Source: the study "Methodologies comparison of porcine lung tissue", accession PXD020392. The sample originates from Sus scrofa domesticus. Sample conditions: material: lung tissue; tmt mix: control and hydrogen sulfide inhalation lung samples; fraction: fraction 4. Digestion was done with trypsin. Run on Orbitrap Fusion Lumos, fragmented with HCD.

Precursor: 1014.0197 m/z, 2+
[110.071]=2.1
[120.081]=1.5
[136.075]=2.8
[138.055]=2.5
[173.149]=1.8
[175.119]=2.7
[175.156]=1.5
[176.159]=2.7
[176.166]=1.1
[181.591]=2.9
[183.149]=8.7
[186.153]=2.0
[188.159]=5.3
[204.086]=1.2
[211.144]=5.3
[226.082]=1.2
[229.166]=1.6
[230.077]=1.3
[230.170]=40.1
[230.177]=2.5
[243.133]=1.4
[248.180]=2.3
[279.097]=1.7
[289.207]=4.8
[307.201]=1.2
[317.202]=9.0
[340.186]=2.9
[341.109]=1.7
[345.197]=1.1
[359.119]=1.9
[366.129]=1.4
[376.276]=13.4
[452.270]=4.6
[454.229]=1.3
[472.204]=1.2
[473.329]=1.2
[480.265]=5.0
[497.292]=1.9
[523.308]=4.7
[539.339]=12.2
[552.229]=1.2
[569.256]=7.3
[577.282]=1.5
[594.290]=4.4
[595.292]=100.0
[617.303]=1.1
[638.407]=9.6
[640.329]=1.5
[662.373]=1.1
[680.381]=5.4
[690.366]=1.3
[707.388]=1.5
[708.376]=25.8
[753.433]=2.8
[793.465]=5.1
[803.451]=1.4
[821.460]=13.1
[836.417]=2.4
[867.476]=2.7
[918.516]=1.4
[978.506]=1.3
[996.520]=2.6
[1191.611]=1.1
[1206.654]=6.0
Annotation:
175.119 y1
1191.611 y11
317.202 b1
836.417 b6
617.303 y6-NH3
289.207 a1
120.081 immonium F
230.170 intact tag
Leading candidate: [TMT6plex]-STTTTDMIAELGPAFSR (confidence 90%)
Chemical formula: C84[13C]4H144N21[15N]O30S
Monoisotopic mass: 2026.0244 Da
Backbone bonds with an ion: 3 of 16
Observed mass: 2026.025 Da
Residues the ladder does not order: T2-D6, M7-S16